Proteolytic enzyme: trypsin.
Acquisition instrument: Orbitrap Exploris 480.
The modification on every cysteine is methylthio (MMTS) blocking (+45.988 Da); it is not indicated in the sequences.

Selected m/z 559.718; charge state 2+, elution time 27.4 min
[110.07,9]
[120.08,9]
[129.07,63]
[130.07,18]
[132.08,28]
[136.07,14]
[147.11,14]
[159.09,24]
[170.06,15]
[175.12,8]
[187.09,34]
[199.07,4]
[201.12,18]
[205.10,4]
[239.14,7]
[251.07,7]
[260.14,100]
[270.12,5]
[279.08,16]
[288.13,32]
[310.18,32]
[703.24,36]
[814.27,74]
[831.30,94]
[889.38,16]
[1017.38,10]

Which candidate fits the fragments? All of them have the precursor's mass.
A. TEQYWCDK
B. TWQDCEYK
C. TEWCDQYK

Option B: TWQDCEYK.

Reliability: 0.99
Peak identities: a2 = 260.14 | y6 = 831.30 | y6-NH3 = 814.27 | y5 = 703.24 | y2 = 310.18 | b2 = 288.13 | imm. W = 159.09 | imm. Y = 136.07 | y1 = 147.11 | y7 = 1017.38 | b2-H2O = 270.12